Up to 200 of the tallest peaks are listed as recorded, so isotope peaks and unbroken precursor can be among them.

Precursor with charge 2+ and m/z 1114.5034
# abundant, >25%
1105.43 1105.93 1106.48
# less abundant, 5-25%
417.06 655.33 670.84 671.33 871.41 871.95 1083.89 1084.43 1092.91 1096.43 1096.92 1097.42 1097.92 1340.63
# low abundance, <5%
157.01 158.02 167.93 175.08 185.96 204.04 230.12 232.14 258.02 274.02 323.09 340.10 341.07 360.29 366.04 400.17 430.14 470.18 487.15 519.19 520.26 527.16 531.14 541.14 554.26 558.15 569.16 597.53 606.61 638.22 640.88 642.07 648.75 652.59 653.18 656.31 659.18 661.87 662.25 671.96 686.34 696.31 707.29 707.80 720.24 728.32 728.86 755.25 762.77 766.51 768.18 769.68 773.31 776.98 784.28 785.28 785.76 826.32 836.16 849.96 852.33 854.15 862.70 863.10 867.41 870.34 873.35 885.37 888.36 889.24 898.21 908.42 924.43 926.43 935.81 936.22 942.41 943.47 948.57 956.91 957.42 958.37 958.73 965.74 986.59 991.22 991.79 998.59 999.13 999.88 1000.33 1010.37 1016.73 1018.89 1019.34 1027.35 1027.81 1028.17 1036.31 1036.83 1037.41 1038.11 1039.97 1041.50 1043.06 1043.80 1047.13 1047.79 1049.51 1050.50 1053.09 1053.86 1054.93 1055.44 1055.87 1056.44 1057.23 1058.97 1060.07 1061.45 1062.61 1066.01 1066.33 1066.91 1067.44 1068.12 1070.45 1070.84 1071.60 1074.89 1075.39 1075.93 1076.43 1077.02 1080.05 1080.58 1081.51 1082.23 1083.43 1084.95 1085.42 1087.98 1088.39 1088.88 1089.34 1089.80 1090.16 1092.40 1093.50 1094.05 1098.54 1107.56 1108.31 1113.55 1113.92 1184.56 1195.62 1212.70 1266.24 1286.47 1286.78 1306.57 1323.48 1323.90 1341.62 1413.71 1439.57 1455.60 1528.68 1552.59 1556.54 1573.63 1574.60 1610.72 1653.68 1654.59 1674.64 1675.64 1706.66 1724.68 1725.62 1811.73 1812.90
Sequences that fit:
1) QTQEATNDQNRGTETHGQGR [0.99]
PTMs: none | Intensity explained: 48% | Backbone bonds with an ion: 7 of 19 | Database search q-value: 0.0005 | From protein: Cornulin (CRNN, Q9UBG3) | Organism: Homo sapiens | Observed mass: 2226.992 Da | Stretches of unproven order: Q1-N7, Q9-R11, G12-E14, G17-G19
Annotated peaks:
  175.08 y1+
  417.06 y4+
  554.26 y5+
  655.33 y6+
  942.41 y9+
  1340.63 y12+
  670.84 y12++
  728.32 y13++
  888.36 b8+
  1573.63 b14+
  870.34 b8-H2O+
  871.41 b8-NH3+ or y16++
  1105.93 precursor-H2O++
  1106.48 precursor-NH3++
  656.31 y6+ iso1
  889.24 b8+ iso1
  943.47 y9+ iso1
  1341.62 y12+ iso1
  1574.60 b14+ iso1

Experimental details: Derived from Homo sapiens. Sample details: material: cervical cytology cells (ThinPrep liquid-based sample); method: Orbitrap Fusion Lumos, DDA. The digestion used trypsin. MS2 resolution: low (0.5 m/z tolerance).